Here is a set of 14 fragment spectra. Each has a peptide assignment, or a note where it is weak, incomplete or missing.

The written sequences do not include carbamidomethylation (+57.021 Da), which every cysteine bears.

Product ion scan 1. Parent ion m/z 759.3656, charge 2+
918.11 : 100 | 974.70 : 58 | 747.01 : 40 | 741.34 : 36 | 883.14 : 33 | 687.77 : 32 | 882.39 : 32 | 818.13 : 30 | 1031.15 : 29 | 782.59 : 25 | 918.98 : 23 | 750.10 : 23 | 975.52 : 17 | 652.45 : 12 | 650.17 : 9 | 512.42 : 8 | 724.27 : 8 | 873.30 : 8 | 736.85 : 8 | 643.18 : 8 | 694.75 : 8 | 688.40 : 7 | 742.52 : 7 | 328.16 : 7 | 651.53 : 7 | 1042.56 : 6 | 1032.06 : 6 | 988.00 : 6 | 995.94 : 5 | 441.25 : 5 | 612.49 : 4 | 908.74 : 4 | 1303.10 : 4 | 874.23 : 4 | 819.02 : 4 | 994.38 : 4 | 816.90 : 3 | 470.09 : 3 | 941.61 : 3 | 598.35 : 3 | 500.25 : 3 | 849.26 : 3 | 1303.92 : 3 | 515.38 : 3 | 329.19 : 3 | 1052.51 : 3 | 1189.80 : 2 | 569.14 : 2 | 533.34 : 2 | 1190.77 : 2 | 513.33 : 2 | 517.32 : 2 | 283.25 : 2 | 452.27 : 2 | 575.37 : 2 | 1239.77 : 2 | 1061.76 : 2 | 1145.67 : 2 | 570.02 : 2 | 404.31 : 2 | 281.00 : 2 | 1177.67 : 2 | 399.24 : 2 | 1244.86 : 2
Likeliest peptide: TINM[Oxidation]TNEEVEVSK[Label:13C(6)15N(2)], probability 45%
Ion assignments: 750.10 is precursor-18^2, 652.45 is y11^2, 1042.56 is y9, 470.09 is y4, 941.61 is y8, 569.14 is y5, 452.27 is y4-18, 1177.67 is b10

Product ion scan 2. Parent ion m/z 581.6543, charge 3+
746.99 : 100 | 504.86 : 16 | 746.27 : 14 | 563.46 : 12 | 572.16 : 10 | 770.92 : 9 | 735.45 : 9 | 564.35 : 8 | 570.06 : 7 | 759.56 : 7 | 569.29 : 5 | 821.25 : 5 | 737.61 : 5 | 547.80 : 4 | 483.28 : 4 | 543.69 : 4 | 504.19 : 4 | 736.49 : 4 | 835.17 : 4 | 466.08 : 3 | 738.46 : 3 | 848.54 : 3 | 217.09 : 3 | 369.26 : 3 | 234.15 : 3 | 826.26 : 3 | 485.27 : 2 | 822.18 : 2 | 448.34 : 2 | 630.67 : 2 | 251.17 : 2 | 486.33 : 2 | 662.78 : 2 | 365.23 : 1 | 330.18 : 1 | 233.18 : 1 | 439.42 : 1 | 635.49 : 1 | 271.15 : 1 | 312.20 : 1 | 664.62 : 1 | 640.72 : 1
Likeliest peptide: NK[Label:13C(6)15N(2)]PANSDIK[Label:13C(6)15N(2)]FEVTQK[Label:13C(6)15N(2)], probability 90%
Modifications: a heavy SILAC label on K2, a heavy SILAC label on K9 and a heavy SILAC label on K15
Ion assignments: 746.99 is y13^2, 504.86 is y8^2, 735.45 is b7, 759.56 is y6, 483.28 is y4, 736.49 is b7 13C, 848.54 is b8, 234.15 is b2-17

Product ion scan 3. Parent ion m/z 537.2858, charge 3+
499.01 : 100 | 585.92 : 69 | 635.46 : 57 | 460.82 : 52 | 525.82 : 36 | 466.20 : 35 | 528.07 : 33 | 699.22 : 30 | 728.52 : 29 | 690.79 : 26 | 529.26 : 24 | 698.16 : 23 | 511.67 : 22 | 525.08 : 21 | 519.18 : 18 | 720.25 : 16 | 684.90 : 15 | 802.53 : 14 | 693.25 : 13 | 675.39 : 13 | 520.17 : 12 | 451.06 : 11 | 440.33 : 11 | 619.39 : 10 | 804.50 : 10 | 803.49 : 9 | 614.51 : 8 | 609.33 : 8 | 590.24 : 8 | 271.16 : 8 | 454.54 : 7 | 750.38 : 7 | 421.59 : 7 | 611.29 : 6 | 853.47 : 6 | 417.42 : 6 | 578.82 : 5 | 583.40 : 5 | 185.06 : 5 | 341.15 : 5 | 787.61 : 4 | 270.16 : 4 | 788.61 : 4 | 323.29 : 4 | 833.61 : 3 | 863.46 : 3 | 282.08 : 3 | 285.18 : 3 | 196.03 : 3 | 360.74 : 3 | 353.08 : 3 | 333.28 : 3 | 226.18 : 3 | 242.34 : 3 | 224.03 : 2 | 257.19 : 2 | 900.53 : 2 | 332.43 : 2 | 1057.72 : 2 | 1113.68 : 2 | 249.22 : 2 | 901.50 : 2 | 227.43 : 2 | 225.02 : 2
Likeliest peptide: DPQVISHLHEAIDK[Label:13C(6)15N(2)], probability 99%
Modifications: a heavy SILAC label on K14
Ion assignments: 499.01 is y13^3, 585.92 is y10^2, 635.46 is y11^2, 699.22 is y12^2, 728.52 is b13^2, 720.25 is y6, 440.33 is b4, 614.51 is b11^2, 417.42 is y7^2, 578.82 is b10^2, 583.40 is y5, 185.06 is a2, 341.15 is b3, 270.16 is y2, 833.61 is y7, 360.74 is y6^2, 1057.72 is y9

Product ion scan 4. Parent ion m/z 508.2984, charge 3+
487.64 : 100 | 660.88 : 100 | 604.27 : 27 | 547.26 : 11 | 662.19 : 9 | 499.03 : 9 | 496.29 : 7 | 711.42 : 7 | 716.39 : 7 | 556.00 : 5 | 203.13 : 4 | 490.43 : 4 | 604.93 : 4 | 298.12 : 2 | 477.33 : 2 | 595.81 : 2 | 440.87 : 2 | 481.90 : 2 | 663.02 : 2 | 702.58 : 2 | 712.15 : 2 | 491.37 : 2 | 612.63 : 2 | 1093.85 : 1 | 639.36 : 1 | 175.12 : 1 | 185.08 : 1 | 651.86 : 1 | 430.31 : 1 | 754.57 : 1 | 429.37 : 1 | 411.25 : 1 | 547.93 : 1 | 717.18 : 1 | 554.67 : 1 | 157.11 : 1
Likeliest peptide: TTINPTNYTLLK[Label:13C(6)15N(2)]K[Label:13C(6)15N(2)], probability 90%
Modifications: a heavy SILAC label on K12 and a heavy SILAC label on K13
Ion assignments: 660.88 is y11^2, 604.27 is y10^2, 547.26 is y9^2, 499.03 is y8^2, 711.42 is y12^2, 203.13 is b2, 298.12 is b3-18

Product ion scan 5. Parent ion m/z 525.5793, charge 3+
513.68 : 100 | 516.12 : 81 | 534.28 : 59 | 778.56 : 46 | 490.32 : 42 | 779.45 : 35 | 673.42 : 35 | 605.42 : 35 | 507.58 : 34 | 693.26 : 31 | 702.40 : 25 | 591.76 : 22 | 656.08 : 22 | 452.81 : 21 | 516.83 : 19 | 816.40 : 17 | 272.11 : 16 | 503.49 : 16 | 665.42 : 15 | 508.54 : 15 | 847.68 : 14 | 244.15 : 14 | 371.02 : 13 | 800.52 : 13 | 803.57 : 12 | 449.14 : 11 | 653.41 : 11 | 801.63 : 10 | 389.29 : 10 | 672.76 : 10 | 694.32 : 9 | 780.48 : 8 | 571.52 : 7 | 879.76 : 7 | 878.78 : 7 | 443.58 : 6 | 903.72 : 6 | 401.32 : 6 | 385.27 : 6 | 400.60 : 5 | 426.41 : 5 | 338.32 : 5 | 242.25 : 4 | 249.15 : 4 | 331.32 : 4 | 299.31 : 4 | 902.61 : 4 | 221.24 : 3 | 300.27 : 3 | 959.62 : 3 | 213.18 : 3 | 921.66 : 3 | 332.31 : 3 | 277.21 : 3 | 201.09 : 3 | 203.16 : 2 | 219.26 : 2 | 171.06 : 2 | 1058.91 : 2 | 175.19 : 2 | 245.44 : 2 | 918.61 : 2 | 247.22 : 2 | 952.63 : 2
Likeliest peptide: QTYDYYK[Label:13C(6)15N(2)]DTFGR[Label:13C(6)15N(4)], probability 99%
Modifications: a heavy SILAC label on K7 and a heavy SILAC label on R12
Ion assignments: 534.28 is y8^2, 490.32 is y4, 673.42 is y10^2, 605.42 is y5, 591.76 is y9^2, 452.81 is y7^2, 816.40 is b6-18, 653.41 is b5-18, 389.29 is y3, 242.25 is y2, 213.18 is b2-17, 952.63 is b7-18

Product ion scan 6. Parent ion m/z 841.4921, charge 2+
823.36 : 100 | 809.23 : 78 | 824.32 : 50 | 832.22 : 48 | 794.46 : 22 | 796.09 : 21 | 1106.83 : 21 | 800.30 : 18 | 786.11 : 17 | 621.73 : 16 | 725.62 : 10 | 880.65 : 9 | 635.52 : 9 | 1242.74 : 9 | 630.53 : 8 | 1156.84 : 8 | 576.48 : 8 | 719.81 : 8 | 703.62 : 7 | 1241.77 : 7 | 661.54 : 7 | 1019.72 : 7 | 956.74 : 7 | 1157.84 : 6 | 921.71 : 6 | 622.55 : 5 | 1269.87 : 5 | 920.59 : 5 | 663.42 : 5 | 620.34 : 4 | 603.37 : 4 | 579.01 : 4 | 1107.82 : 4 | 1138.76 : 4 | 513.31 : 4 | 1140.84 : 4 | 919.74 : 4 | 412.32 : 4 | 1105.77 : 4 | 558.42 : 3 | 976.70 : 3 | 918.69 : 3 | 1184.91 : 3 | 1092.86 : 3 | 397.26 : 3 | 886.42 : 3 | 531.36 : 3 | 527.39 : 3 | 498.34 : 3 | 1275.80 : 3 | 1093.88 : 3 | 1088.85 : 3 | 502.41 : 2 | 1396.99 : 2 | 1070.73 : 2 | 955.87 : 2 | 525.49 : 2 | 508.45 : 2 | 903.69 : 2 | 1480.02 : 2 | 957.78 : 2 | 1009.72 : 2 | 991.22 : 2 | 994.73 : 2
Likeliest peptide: K[Label:13C(6)15N(2)]LCR[Label:13C(6)15N(4)]PETPAIIVTR[Label:13C(6)15N(4)], probability 60%
Ion assignments: 832.22 is precursor-18^2, 1106.83 is y10, 880.65 is y8, 576.48 is b4, 1269.87 is a11, 1107.82 is y10 13C, 558.42 is b4-18, 1184.91 is b10, 498.34 is y4, 1088.85 is y10-18, 1396.99 is b12, 903.69 is b7, 1480.02 is b13-18, 1009.72 is y9

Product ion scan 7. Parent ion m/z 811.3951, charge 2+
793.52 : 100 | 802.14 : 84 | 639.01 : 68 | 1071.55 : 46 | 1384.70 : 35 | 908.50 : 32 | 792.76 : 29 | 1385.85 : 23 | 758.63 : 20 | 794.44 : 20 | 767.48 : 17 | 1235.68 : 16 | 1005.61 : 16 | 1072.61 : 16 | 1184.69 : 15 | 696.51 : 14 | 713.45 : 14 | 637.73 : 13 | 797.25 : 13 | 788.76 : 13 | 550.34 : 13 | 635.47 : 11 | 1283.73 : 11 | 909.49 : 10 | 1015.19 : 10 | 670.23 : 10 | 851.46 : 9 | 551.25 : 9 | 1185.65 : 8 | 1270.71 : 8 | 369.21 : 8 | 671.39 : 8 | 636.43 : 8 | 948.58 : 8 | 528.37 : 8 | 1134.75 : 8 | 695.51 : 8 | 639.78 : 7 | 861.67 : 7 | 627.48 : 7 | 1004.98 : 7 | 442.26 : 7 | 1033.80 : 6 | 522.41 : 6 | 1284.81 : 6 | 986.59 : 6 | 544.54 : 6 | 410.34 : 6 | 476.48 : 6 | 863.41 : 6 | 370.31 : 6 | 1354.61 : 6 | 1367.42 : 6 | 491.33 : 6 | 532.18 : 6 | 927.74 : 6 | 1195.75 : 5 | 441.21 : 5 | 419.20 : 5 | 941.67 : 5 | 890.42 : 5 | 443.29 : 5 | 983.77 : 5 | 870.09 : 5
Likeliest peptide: HVTVLYGSESGNAMR isolated at M+1, probability 99%
Modifications: none
Ion assignments: 802.14 is precursor-18^2, 1071.55 is y10, 1384.70 is y13, 908.50 is y9, 1385.85 is y13 13C, 1072.61 is y10 13C, 1184.69 is y11, 696.51 is b6-17, 713.45 is b6, 550.34 is b5, 635.47 is y6, 1283.73 is y12, 909.49 is y9 13C, 851.46 is y8, 1185.65 is y11 13C, 695.51 is b6-18, 522.41 is a5, 1284.81 is y12 13C, 986.59 is b9, 491.33 is y4, 419.20 is b4-18, 890.42 is y9-18

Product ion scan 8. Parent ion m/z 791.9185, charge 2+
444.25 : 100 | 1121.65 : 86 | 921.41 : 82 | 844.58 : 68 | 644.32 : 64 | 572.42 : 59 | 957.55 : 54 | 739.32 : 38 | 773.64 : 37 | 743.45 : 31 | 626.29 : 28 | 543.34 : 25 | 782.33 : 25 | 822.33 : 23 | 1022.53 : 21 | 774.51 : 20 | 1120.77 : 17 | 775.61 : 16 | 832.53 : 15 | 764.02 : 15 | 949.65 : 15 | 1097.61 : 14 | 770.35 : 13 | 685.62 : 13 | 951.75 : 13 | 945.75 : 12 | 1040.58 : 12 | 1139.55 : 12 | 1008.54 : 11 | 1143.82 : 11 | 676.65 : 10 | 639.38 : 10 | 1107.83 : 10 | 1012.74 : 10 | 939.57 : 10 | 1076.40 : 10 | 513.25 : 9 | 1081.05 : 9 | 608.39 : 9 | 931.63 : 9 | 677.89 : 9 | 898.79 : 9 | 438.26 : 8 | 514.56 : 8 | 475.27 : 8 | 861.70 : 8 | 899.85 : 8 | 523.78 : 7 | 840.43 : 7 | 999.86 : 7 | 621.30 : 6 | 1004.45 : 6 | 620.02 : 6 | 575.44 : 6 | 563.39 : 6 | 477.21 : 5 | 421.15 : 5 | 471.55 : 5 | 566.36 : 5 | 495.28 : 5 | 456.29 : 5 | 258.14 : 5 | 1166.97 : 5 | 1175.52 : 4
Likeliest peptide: [Delta:H(2)C(2)]-EGNEGLLTVTVPAEK, probability 85%
Modifications: an acetaldehyde adduct on the N-terminus
Ion assignments: 444.25 is y4, 1121.65 is b11-18, 921.41 is b9-18, 844.58 is y8, 644.32 is y6, 957.55 is y9, 739.32 is b7, 743.45 is y7, 626.29 is b6, 543.34 is y5, 822.33 is b8-18, 1022.53 is b10-18, 1040.58 is b10, 1139.55 is b11, 939.57 is b9 or y9-18, 513.25 is b5, 438.26 is b4-18, 840.43 is b8, 620.02 is y12-18^2, 495.28 is b5-18, 456.29 is b4, 258.14 is y2-18

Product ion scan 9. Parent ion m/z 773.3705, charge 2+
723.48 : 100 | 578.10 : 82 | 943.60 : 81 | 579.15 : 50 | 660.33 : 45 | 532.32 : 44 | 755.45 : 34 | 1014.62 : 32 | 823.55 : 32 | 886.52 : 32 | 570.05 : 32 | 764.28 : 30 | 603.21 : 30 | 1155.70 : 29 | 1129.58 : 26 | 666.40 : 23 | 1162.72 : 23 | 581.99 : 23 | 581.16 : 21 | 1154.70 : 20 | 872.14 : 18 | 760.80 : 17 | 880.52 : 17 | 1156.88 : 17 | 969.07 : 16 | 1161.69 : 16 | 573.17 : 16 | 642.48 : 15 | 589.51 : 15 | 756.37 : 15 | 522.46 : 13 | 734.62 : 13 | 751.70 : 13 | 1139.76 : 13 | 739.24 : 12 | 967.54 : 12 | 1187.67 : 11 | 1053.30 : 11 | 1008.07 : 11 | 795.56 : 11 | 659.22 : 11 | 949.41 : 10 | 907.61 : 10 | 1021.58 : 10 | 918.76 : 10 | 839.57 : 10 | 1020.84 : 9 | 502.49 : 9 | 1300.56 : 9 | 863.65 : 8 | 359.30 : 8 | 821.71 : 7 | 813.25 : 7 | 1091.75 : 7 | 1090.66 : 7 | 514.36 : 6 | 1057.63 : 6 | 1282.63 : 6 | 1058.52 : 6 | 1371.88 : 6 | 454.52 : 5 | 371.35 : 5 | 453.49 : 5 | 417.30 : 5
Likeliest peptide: [Delta:H(2)C(2)]-VGSFDAGYGSGYLAR, probability 90%
Modifications: an acetaldehyde adduct on the N-terminus
Ion assignments: 723.48 is y7, 943.60 is y9, 660.33 is b7, 532.32 is b5, 1014.62 is y10, 823.55 is b8, 886.52 is y8, 764.28 is precursor-18^2, 603.21 is b6, 1129.58 is y11, 666.40 is y6, 880.52 is b9, 522.46 is y4, 967.54 is b10, 1187.67 is b12, 949.41 is b10-18, 1300.56 is b13, 359.30 is y3, 514.36 is b5-18, 1282.63 is b13-18, 1371.88 is b14, 417.30 is b4

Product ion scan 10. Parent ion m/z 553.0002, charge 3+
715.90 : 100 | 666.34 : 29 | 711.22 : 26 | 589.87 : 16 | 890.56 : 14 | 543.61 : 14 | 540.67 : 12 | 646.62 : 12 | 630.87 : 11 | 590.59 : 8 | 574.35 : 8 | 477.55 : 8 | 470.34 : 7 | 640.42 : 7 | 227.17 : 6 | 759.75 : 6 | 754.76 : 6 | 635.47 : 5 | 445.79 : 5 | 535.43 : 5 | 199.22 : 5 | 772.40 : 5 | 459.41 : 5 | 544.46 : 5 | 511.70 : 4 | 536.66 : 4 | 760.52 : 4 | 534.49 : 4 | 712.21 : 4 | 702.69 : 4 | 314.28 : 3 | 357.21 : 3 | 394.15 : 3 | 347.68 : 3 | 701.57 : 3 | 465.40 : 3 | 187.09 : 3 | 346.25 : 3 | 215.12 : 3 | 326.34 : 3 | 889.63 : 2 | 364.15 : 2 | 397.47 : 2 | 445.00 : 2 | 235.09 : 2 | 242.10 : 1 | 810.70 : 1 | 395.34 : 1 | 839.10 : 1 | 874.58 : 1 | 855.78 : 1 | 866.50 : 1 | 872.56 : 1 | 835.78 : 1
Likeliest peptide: LLVALSNNLDK[Label:13C(6)15N(2)]AEIK[Label:13C(6)15N(2)], probability 99%
Modifications: a heavy SILAC label on K11 and a heavy SILAC label on K15
Ion assignments: 715.90 is y13^2, 666.34 is y12^2, 711.22 is b7, 630.87 is y11^2 or b12^2, 574.35 is y10^2, 227.17 is b2, 772.40 is y14^2, 712.21 is b7 13C, 326.34 is b3

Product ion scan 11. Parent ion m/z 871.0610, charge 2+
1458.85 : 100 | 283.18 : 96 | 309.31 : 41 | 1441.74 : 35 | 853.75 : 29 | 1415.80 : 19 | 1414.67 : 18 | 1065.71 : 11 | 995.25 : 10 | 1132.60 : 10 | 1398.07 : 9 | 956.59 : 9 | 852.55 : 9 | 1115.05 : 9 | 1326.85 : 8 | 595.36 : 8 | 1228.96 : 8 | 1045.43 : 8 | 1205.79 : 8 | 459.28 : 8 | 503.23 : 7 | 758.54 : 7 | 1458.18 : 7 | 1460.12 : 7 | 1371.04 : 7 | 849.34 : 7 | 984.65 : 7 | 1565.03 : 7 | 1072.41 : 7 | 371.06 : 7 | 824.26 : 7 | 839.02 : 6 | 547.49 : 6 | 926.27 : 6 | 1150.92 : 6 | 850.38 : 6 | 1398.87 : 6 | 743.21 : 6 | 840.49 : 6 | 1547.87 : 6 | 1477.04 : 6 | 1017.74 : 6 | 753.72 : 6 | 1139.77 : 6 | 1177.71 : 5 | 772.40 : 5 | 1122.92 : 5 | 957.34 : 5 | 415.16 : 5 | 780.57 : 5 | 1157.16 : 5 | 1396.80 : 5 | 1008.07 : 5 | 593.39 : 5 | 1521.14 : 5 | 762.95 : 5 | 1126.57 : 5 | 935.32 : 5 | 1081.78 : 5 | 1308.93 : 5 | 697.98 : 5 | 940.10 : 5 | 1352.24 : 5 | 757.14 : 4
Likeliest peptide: unidentified

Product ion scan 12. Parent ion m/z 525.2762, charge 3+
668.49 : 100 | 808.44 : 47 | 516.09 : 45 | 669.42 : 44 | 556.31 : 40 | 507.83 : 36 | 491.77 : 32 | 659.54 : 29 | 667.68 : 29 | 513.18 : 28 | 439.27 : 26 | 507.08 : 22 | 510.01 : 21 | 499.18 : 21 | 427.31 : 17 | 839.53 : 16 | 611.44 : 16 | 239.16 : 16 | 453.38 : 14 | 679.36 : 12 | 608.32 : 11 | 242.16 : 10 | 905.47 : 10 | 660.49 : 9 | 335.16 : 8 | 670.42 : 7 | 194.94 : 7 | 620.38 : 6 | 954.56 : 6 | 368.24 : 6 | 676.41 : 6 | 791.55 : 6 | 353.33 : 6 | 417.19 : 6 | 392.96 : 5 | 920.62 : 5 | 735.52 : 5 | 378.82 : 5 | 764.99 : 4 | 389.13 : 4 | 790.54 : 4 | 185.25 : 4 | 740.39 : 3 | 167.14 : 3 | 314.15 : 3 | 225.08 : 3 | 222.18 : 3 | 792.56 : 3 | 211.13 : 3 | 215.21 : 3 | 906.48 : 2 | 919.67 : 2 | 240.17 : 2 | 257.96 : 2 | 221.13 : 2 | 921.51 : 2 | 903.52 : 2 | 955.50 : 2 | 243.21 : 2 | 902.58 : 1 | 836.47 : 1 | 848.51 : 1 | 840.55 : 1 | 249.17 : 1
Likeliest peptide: THNMK[Label:13C(6)15N(2)]DGIIELER[Label:13C(6)15N(4)], probability 99%
Modifications: a heavy SILAC label on K5 and a heavy SILAC label on R13
Ion assignments: 668.49 is y11^2, 669.42 is y5, 556.31 is y4, 491.77 is y12^3, 659.54 is y11-18^2, 510.01 is b9^2, 427.31 is y3, 839.53 is y7, 611.44 is y10^2, 239.16 is b2, 453.38 is b8^2, 905.47 is b8, 335.16 is b3-18 or y5^2, 670.42 is y5 13C, 620.38 is b5, 954.56 is y8, 368.24 is b6^2, 353.33 is b3, 185.25 is y1, 167.14 is y1-18, 314.15 is y2, 211.13 is a2, 906.48 is b8 13C, 955.50 is y8 13C, 840.55 is y7 13C

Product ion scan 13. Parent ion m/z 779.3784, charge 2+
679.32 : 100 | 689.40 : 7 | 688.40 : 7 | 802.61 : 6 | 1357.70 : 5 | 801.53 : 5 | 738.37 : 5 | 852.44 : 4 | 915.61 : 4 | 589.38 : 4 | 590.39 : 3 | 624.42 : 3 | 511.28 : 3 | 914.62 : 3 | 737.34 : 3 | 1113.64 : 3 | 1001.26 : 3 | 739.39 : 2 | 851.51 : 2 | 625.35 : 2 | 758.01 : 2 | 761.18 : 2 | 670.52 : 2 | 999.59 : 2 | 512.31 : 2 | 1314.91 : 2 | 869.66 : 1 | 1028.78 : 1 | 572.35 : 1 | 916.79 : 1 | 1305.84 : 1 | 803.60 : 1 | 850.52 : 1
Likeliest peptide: SIPFNFASYMSASK[Label:13C(6)15N(2)], probability 85%
Modifications: a heavy SILAC label on K14
Ion assignments: 679.32 is y12^2, 689.40 is b6-17, 688.40 is b6-18, 1357.70 is y12, 852.44 is y8, 1113.64 is y10

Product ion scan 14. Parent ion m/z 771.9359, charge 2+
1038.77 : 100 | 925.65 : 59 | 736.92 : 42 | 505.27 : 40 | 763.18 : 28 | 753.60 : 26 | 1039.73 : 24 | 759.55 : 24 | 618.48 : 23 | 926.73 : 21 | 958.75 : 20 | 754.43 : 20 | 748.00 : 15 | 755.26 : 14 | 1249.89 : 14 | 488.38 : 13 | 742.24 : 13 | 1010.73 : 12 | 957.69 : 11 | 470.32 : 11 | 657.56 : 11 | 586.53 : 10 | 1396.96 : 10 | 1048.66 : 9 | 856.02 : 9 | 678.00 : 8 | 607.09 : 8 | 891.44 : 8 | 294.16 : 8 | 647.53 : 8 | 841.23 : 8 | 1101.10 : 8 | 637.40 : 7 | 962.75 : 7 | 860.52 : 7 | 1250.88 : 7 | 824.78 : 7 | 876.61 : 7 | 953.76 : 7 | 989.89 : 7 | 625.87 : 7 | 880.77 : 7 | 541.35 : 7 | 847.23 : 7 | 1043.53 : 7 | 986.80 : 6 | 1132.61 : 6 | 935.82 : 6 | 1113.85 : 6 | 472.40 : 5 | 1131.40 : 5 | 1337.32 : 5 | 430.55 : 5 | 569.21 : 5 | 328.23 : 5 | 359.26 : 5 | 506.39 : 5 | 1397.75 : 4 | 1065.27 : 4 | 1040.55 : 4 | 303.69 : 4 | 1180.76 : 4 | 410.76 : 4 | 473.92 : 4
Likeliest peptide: IATGSRPIEIPNFK, probability 99%
Modifications: none
Termini: one end was not made by the enzyme
Ion assignments: 1038.77 is b10, 925.65 is b9, 505.27 is y4, 763.18 is precursor-18^2, 1039.73 is b10 13C, 618.48 is y5, 926.73 is b9 13C, 1249.89 is b12, 488.38 is y4-17, 1010.73 is a10, 957.69 is y8, 586.53 is b6, 1396.96 is b13, 1250.88 is b12 13C, 1113.85 is y9, 506.39 is y4 13C

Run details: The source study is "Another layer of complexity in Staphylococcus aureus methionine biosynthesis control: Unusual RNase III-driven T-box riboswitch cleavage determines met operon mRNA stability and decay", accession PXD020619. Sample: Staphylococcus aureus subsp. aureus str. Newman. Peptides were generated by digestion with trypsin. MS2 resolution: low (0.5 m/z tolerance).